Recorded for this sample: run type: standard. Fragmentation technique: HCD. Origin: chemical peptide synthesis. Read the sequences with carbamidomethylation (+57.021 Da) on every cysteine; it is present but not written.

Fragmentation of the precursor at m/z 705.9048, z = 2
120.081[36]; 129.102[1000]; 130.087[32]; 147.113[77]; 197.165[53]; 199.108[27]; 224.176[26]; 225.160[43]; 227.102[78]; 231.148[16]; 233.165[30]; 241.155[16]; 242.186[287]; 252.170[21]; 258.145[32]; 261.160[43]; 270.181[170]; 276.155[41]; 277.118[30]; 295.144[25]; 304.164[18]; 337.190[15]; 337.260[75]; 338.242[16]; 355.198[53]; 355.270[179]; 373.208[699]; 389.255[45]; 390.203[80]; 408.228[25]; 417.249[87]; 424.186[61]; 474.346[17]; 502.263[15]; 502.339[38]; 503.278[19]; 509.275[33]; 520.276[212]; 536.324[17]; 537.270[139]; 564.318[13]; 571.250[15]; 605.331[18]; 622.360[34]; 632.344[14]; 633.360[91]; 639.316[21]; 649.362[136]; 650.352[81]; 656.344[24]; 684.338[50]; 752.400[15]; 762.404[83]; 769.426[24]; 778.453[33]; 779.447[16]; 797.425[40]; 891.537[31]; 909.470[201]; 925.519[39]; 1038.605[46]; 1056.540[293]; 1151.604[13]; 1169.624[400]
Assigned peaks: {"120.081": "imm(F)", "129.102": "y1-H2O", "130.087": "y1-NH3", "147.113": "y1", "199.108": "PE-CO internal", "224.176": "b2-H2O", "225.160": "b2-NH3", "227.102": "PE internal", "233.165": "LF-CO internal", "242.186": "b2", "258.145": "y2-H2O", "261.160": "LF internal", "276.155": "y2", "277.118": "FE internal", "295.144": "FF internal", "337.260": "b3-H2O", "338.242": "b3-NH3", "355.198": "y3-H2O", "355.270": "b3", "373.208": "y3", "389.255": "KLF internal", "390.203": "FEL internal", "408.228": "LFF internal", "424.186": "FFE internal", "474.346": "a4", "502.263": "y4-H2O", "502.339": "b4", "520.276": "y4", "536.324": "KLFF internal", "537.270": "LFFE internal", "633.360": "y5", "649.362": "y10^2+", "762.404": "y6", "778.453": "b6", "891.537": "b7", "909.470": "y7", "1038.605": "b8", "1056.540": "y8", "1151.604": "y9-H2O", "1169.624": "y9"}
Top hit: LKLFFELFPEK
Confidence in the match: firm
Could also be: none close
Precursor error: -0.6 ppm; Cleavages seen: 10 of 10; Observed mass: 1409.795 Da